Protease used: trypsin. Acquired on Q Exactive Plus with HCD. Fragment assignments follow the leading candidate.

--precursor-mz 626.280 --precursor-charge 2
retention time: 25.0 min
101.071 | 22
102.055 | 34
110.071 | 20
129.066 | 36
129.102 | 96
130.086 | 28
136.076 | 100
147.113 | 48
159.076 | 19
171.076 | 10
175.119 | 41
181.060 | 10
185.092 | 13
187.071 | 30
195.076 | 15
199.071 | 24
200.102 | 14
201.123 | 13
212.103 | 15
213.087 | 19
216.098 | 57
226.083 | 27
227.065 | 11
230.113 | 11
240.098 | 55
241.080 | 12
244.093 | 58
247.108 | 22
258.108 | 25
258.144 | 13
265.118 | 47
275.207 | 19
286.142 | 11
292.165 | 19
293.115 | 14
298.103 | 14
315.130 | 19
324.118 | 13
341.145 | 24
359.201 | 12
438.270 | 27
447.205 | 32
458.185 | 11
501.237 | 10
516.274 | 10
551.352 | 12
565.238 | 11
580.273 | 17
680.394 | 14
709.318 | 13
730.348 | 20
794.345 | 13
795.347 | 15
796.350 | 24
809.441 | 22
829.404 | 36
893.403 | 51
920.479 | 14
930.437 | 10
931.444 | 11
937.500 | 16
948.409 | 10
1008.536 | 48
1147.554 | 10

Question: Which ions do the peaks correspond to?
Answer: immonium Q at 101.071, a1 at 102.055, y1-H2O at 129.102, y1-NH3 at 130.086, y1 at 147.113, a2 at 230.113, b2-H2O at 240.098, b2-NH3 at 241.080, b2 at 258.108, y2-NH3 at 258.144, internal TPS at 286.142, b3-H2O at 341.145, y8^2 at 447.205, y5-CH4SO at 516.274, y5 at 580.273, y6 at 709.318, y7 at 796.350, y8-CH4SO at 829.404, y8 at 893.403

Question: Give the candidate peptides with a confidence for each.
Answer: EQTPSEAM[Oxidation]SQK - 99%
Looks chimeric with: NEAQEEIYKK (2+, m/z 626.32): b2 at 244.093, y2 at 275.207, b3 at 315.130, y3 at 438.270, y4 at 551.352, y5 at 680.394, y6 at 809.441, y7 at 937.500, y8 at 1008.536